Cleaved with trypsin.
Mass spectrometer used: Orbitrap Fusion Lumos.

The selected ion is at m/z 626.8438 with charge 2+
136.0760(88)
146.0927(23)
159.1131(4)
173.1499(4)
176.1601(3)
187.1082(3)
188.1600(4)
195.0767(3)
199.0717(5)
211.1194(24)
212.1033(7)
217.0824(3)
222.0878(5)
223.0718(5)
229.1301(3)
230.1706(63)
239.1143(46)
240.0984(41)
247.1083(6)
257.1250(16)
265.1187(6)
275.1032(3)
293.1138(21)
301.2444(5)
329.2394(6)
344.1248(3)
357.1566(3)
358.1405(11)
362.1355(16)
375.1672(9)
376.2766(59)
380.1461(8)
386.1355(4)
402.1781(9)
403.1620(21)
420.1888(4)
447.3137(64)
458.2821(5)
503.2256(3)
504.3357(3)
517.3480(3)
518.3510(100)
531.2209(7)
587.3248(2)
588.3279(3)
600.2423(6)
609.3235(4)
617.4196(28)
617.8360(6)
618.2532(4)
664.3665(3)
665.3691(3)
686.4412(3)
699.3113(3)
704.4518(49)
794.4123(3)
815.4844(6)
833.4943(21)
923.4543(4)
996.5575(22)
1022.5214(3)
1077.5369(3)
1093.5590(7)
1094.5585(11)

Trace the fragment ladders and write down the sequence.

Precursor: m/z 626.8438; charge: 2+; neutral mass: 1251.673 Da.

Series: y; read from: C-terminus; start: water plus a proton (19.018):
y1 376.2766: +357.2588 = K(+229.16)
y2 447.3137: +71.0371 = A
y3 518.3510: +71.0373 = A
y4 617.4196: +99.0686 = V
y5 704.4518: +87.0322 = S
y6 833.4943: +129.0425 = E
y7 996.5575: +163.0632 = Y
Intact peptide (MH+) less the final y ion: 256.12 = possibly Q + Q

Take a proton (1.007) as the start and read the b series from the N-terminus:
b2 257.1250: +256.1177 = possibly Q + Q
b3 420.1888: +163.0638 = Y

Reading, N- to C-terminus: (256.1177 Da)YESVAAK(tmt) (unresolved stretches are given as masses).

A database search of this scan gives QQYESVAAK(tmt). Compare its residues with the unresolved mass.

256.1177 = QQ (calculated 256.117)
The peptide's calculated mass is 1251.666 Da.

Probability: 0.99
Identified fragments: {"376.2766": "y1", "447.3137": "y2", "518.3510": "y3", "617.4196": "y4", "704.4518": "y5", "833.4943": "y6", "996.5575": "y7", "257.1250": "b2", "420.1888": "b3", "686.4412": "y5-H2O", "815.4844": "y6-H2O", "239.1143": "b2-H2O", "240.0984": "b2-NH3", "402.1781": "b3-H2O", "403.1620": "b3-NH3", "531.2209": "b4-H2O", "618.2532": "b5-H2O", "229.1301": "a2", "617.8360": "precursor-H2O^2", "159.1131": "internal-SV-CO", "187.1082": "internal-SV", "199.0717": "internal-ES-H2O", "217.0824": "internal-ES", "265.1187": "internal-YE-CO", "275.1032": "internal-YE-H2O", "293.1138": "internal-YE", "362.1355": "internal-YES-H2O", "380.1461": "internal-YES", "136.0760": "imm Y", "230.1706": "tag ion"}